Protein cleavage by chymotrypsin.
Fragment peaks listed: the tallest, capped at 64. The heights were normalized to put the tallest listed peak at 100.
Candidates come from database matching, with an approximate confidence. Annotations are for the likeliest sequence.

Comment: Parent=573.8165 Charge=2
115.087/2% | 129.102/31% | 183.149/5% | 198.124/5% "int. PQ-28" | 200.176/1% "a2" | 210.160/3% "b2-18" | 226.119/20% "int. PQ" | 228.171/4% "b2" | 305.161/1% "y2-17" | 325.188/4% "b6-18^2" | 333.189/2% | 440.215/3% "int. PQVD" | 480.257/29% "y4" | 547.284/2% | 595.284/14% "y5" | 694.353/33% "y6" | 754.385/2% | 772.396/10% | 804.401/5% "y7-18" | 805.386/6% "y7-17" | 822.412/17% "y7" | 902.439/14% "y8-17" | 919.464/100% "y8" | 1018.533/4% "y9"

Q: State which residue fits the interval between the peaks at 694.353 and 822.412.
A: Spacing 128.059 -> glutamine (Q), residue mass 128.059.

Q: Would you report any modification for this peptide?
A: Nope.

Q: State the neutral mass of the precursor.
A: Applying (m/z − 1.00728) × 2 yields 1145.618 Da.

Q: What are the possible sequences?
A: KVPQVDGTRF
Posterior probability: 99%

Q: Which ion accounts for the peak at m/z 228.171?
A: The peak at m/z 228.171 is the ion b2, which here means the first 2 residues (KV), charge 1+.

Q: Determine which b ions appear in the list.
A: b2.